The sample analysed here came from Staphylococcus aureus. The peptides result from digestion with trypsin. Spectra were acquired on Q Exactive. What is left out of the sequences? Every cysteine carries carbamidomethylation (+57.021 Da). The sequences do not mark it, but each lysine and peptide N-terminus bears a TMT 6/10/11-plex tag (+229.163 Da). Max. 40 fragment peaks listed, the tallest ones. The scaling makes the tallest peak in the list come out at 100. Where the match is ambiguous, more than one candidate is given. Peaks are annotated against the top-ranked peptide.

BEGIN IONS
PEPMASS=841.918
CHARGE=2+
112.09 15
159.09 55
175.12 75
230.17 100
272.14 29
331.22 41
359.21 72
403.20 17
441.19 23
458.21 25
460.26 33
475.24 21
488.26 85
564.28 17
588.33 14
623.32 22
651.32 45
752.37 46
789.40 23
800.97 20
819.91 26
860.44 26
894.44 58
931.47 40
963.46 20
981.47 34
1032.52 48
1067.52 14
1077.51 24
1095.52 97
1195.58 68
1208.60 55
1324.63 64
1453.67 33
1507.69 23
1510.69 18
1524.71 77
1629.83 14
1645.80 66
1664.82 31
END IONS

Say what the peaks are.
- 175.12: y1 +R
- 475.24: y3 +WN
- 588.33: y4 +I
- 789.40: y6 +SN
- 860.44: y7 +A
- 931.47: y8 +A
- 1032.52: y9 +T
- 1195.58: y10 +Y
- 1324.63: y11 +E
- 359.21: b1 +E
- 488.26: b2 +E
- 651.32: b3 +Y
- 752.37: b4 +T
- 894.44: b6 +AA
- 981.47: b7 +S
- 1095.52: b8 +N
- 1208.60: b9 +I
- 272.14: y2-NH3
- 458.21: y3-NH3
- 963.46: b7-H2O
- 1077.51: b8-H2O
- 331.22: a1
- 460.26: a2
- 623.32: a3
- 1067.52: a8
- 112.09: immonium R-NH3
- 159.09: immonium W
- 230.17: whole tag

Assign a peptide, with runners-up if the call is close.
EEYTAASNIWNR (very high, 99%)